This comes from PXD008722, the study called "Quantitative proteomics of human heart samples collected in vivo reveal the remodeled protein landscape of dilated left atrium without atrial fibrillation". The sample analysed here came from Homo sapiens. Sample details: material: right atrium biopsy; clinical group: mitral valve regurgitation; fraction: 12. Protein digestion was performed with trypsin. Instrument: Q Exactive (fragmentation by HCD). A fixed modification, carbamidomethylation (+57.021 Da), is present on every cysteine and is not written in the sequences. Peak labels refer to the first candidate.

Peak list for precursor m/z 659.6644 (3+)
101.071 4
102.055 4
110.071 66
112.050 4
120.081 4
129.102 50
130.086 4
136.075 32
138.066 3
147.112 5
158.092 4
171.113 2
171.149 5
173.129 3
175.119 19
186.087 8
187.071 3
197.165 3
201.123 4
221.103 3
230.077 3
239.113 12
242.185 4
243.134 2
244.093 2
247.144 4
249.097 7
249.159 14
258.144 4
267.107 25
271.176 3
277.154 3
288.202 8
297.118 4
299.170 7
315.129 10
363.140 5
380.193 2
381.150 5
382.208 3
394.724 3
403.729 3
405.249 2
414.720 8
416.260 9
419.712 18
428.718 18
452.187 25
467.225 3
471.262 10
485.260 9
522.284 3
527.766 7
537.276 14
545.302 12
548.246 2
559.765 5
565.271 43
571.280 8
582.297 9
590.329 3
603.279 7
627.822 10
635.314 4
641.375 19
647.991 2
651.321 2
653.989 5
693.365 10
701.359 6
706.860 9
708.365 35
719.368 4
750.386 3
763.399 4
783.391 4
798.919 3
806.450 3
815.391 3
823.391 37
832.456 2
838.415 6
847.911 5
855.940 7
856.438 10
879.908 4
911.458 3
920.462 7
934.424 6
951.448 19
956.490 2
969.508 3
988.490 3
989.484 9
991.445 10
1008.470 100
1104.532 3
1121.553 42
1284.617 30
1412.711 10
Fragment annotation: 175.119 [y1 +R], 288.202 [y2 +L], 416.260 [y3 +Q], 545.302 [y4 +E], 708.365 [y5 +Y], 823.391 [y6 +D], 951.448 [y7 +Q], 1008.470 [y8 +G], 1121.553 [y9 +L], 1284.617 [y10 +Y], 1412.711 [y11 +K], 706.860 [y11^2+], 763.399 [y12^2+ +I], 798.919 [y13^2+ +A], 855.940 [y14^2+ +N], 920.462 [y15^2+ +E], 267.107 [b2 +HE], 381.150 [b3 +N], 452.187 [b4 +A], 565.271 [b5 +I], 693.365 [b6 +K], 428.718 [b7^2+ +Y], 969.508 [b8 +L], 485.260 [b8^2+], 635.314 [b11^2+ +GQD], 158.092 [y1-NH3], 271.176 [y2-NH3], 934.424 [y7-NH3], 467.225 [y7-H2O^2+], 991.445 [y8-NH3], 1104.532 [y9-NH3], 911.458 [y15-H2O^2+], 249.097 [b2-H2O], 363.140 [b3-H2O], 548.246 [b5-NH3], 838.415 [b7-H2O], 419.712 [b7-H2O^2+], 239.113 [a2], 537.276 [a5], 653.989 [precursor-NH3^3+], 171.113 [internal LG], 186.087 [internal NA], 242.185 [internal IK], 244.093 [internal EN], 249.159 [internal YL-CO], 277.154 [internal YL], 297.118 [internal ENA-H2O], 299.170 [internal NAI], 315.129 [internal ENA], 405.249 [internal IKY], 101.071 [immonium Q], 102.055 [immonium E], 110.071 [immonium H], 136.075 [immonium Y], 856.438 [y14^2+ 13C]
Putative peptide: HENAIKYLGQDYEQLR (0.99)
Mods: none
Precursor error: -1.9 ppm
Source protein: Calpain-1 catalytic subunit (CAPN1, P07384)
Protein's organism: Homo sapiens
Precursor neutral mass: 1975.971 Da